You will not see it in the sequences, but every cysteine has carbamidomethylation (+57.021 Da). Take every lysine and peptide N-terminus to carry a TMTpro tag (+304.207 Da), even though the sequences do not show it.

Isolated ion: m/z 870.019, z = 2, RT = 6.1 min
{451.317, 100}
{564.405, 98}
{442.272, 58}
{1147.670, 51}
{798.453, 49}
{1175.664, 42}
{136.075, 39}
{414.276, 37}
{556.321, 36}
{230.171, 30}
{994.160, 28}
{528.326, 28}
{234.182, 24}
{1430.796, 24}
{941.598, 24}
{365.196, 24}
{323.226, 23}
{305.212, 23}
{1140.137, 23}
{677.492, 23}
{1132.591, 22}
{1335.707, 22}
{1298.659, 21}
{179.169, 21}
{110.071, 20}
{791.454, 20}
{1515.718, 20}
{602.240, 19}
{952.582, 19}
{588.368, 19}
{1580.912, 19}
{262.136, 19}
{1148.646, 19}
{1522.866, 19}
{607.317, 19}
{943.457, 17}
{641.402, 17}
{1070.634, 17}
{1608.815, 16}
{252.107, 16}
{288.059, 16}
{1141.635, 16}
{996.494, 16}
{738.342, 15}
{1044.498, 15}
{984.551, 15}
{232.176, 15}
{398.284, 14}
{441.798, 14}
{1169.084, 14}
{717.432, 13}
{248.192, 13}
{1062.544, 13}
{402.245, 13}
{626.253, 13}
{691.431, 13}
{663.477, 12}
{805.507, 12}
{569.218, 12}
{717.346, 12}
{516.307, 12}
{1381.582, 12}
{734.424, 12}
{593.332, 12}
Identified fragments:
y1 +K: 451.317
y2 +I: 564.405
y3 +L: 677.492
y5 +TY: 941.598
y6 +E: 1070.634
b1 +H: 442.272
b2 +N: 556.321
b4 +IE: 798.453
b6 +TY: 1062.544
a1: 414.276
a2: 528.326
a3: 641.402
imm H: 110.071
imm Y: 136.075
whole tag: 305.212
Ranking:
1. HNIETYLIK, 99%
Elemental formula: C68[13C]14H133N15[15N]4O21
Monoisotopic mass: 1738.0275 Da
Backbone bonds with an ion: 7 of 8
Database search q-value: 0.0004
Species: Homo sapiens
Neutral mass: 1738.023 Da

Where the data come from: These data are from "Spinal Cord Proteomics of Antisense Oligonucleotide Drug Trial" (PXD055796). The biological source of the sample is Homo sapiens. Conditions of this sample: run type: fraction series; material: spinal cord tissue; extract: high-pH reversed-phase peptide fraction; fraction: 05. The digesting enzyme was trypsin. Acquisition: HCD on Orbitrap Astral.